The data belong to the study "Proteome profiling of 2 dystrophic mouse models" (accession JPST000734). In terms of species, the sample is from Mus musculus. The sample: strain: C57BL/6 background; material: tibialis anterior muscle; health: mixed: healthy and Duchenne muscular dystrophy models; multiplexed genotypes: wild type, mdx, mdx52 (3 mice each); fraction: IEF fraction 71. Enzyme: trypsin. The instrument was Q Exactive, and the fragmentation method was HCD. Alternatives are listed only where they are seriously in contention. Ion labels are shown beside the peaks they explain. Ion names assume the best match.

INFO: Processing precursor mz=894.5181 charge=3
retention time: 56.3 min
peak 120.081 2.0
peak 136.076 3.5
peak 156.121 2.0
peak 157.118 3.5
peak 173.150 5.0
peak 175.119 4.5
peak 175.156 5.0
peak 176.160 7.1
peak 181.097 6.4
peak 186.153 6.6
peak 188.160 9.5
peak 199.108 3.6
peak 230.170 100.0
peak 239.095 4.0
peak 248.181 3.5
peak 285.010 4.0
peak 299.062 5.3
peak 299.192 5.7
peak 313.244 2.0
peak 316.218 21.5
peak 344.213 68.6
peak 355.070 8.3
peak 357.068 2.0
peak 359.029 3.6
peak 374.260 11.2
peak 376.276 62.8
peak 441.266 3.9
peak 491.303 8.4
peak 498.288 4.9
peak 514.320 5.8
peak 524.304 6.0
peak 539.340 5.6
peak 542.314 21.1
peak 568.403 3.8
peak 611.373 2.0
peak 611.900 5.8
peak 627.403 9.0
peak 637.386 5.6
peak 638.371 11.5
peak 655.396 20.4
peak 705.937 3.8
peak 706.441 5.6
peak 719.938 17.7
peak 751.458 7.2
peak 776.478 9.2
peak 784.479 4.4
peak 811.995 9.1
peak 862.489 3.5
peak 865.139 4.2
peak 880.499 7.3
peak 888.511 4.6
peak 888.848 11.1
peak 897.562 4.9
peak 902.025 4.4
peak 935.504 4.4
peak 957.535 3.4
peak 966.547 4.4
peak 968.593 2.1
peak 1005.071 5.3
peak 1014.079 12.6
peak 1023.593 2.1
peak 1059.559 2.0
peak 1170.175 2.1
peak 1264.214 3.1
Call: unidentified
Precursor neutral mass: 2680.532 Da